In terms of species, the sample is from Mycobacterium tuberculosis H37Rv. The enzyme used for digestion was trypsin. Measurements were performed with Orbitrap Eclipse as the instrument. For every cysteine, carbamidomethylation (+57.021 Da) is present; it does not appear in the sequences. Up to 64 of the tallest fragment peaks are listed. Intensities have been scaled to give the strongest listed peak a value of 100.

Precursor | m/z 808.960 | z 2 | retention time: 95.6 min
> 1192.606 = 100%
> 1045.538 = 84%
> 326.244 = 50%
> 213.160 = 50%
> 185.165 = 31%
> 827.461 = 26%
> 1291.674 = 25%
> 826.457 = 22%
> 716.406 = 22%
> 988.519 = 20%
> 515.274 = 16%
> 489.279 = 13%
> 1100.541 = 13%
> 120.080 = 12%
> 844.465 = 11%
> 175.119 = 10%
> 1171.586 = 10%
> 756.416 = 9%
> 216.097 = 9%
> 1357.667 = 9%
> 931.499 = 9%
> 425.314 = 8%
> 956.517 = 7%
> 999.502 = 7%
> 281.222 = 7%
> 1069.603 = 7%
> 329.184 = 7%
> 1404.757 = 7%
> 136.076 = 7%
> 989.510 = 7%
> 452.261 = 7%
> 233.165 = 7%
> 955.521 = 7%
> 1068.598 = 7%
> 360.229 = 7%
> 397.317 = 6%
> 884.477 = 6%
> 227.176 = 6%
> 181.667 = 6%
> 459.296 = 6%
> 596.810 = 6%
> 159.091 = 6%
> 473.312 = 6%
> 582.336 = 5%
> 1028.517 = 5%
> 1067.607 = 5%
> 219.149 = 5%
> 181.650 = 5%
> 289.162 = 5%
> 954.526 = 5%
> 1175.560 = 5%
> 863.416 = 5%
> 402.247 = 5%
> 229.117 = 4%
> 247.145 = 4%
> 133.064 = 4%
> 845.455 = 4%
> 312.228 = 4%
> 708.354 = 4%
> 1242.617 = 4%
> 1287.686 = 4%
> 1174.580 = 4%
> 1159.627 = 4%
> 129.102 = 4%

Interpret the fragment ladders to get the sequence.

The precursor at m/z 808.960, charge 2+, has a neutral mass of 1615.905 Da.

y ladder, read from the C-terminal end, beginning with water plus a proton (19.018):
y1 175.119: +156.101 = R
y2 289.162: +114.043 = N
y3 402.247: +113.085 = L/I
y4 489.279: +87.032 = S
y? 716.406: +227.127 = a mass that would fit A + R, or L/I + N, or Q + V
y? 844.465: +128.059 = Q
y? 931.499: +87.034 = S
y? 988.519: +57.020 = G
y? 1045.538: +57.019 = G
y? 1192.606: +147.068 = F
y? 1291.674: +99.068 = V
y? 1404.757: +113.083 = L/I
Step from the final y ion to the whole peptide (MH+): 212.16 = a mass that would fit L/I + V

Take a proton (1.007) as the start and read the b series from the N-terminus:
b2 213.160: +212.153 = a mass that would fit L/I + V
b3 326.244: +113.084 = L/I
b4 425.314: +99.070 = V

Combined: <gap 212.153>LVFGGSQ<gap 227.127>SLNR. These steps give only the mass of each gap. I and L are not distinguished.

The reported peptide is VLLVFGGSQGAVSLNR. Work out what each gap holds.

Gap 212.153 -> VL (212.152)
Gap 227.127 -> GAV (227.127)
Calculated mass 1615.905 Da; observed 1615.905 Da.

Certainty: almost certain
Explained peaks:
m/z 120.080: F immonium
m/z 175.119: y1
m/z 185.165: a2
m/z 213.160: b2
m/z 216.097: int SQ
m/z 219.149: int VF-CO
m/z 227.176: int LL
m/z 247.145: int VF
m/z 289.162: y2
m/z 326.244: b3
m/z 360.229: int LVF
m/z 397.317: a4
m/z 402.247: y3
m/z 425.314: b4
m/z 473.312: int LLVF
m/z 489.279: y4
m/z 596.810: y12++
m/z 716.406: y7
m/z 826.457: y8-H2O
m/z 844.465: y8
m/z 931.499: y9
m/z 988.519: y10
m/z 1028.517: y11-NH3
m/z 1045.538: y11
m/z 1192.606: y12
m/z 1291.674: y13
m/z 1404.757: y14
Likely co-fragmented peptide: FLDAATDQGPAGWLR, charge 2, m/z 809.40; its peaks: y7 756.416, y8 884.477, y9 999.502, y11 1171.586, y12 1242.617